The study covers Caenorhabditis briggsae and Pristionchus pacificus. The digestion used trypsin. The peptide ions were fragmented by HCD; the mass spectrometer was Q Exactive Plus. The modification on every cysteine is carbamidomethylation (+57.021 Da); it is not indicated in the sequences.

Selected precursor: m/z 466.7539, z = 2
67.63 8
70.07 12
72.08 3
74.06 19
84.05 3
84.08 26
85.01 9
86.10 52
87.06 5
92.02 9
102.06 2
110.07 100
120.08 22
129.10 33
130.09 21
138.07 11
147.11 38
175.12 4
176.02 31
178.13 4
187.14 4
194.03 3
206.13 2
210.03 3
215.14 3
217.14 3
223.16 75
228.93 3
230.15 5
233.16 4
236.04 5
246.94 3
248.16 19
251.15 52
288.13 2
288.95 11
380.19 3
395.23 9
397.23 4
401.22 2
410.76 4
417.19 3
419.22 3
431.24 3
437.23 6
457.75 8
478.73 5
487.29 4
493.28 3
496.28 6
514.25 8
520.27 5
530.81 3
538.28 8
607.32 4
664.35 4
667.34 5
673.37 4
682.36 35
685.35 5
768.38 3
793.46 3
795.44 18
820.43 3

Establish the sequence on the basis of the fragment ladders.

At charge 2+, a precursor m/z of 466.7539 gives a neutral mass of 931.493 Da.

We read the y series from the C-terminus, starting from water plus a proton (19.018):
y1 147.11: +128.09 = K
y2 248.16: +101.05 = T
y3 395.23: +147.07 = F
y4 496.28: +101.05 = T
y5 682.36: +186.08 = W
y6 795.44: +113.08 = L/I
From the end of the y ladder to the whole peptide (MH+): 137.06 = H

b series, read from the N-terminus, beginning at a proton (1.007):
b2 251.15: +250.14 = a mass that would fit H + L/I
b3 437.23: +186.08 = W
b4 538.28: +101.05 = T
b5 685.35: +147.07 = F
Delta mass, final b ion to full peptide (MH+ minus water): 229.14 = a mass that would fit K + T

Calculated mass 931.492 Da; matched peptide HIWTFTK. Telling L from I takes more than these masses.

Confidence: 0.99
Peaks accounted for: 74.06 = immonium T; 84.08 = immonium K-NH3; 86.10 = immonium L/I; 110.07 = immonium H; 120.08 = immonium F; 129.10 = y1-H2O; 130.09 = y1-NH3; 147.11 = y1; 223.16 = a2; 230.15 = y2-H2O; 248.16 = y2; 251.15 = b2; 288.13 = int(WT); 395.23 = y3; 401.22 = int(IWT); 419.22 = b3-H2O; 437.23 = b3; 457.75 = precursor-H2O++; 496.28 = y4; 520.27 = b4-H2O; 538.28 = b4; 664.35 = y5-H2O; 667.34 = b5-H2O; 682.36 = y5; 685.35 = b5; 768.38 = b6-H2O; 795.44 = y6
Probably mixed in: HLEINPDHAIIK (3+, m/z 467.26): 380.19 = b3; 493.28 = b4; 607.32 = b5; 793.46 = y7